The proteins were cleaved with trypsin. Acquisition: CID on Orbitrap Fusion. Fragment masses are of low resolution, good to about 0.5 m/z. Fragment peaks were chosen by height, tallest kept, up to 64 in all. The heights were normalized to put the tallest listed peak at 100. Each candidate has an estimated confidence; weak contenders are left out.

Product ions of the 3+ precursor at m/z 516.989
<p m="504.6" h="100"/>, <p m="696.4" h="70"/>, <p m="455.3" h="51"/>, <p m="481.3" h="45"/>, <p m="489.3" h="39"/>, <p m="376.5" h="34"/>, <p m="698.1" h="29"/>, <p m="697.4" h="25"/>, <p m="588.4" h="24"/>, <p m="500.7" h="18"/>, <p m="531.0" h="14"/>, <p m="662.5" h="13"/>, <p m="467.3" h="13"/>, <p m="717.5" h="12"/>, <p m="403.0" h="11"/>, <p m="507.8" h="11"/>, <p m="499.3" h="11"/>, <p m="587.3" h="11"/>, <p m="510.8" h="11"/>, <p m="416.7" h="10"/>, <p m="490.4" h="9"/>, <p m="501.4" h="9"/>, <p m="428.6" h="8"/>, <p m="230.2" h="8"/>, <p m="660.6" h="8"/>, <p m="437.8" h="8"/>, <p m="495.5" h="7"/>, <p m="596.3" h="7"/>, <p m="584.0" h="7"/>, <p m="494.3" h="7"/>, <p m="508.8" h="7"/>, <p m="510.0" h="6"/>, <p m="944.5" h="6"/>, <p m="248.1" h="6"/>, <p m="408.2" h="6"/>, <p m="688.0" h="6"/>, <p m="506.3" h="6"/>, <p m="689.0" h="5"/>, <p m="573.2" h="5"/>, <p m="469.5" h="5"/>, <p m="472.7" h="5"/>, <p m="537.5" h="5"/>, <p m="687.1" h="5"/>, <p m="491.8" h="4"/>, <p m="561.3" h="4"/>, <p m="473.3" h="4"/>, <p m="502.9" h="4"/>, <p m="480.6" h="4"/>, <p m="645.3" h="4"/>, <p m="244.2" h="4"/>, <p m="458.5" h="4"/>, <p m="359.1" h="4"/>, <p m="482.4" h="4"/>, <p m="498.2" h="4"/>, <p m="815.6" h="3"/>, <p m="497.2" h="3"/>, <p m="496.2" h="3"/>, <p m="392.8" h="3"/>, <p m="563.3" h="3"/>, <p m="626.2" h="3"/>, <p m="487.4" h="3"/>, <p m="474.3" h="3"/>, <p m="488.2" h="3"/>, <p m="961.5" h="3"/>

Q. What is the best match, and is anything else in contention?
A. (tmt)-REFK(ac)EVLK(tmt), probability 99%

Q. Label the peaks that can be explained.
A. 481.3 -> b5²⁺, 489.3 -> y2, 376.5 -> y1, 588.4 -> y3, 531.0 -> b6²⁺, 662.5 -> b3, 717.5 -> y4, 587.3 -> b7²⁺, 416.7 -> b4²⁺, 490.4 -> y2 iso1, 487.4 -> a2, 961.5 -> b5

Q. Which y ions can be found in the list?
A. y1, y2, y3 and y4.

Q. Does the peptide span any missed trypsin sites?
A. n = 1; after R1.

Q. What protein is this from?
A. Ubiquitin-conjugating enzyme E2 K (UBE2K, P61086), residues 11 to 18.

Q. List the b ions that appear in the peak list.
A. b3, b4, b5, b6 and b7.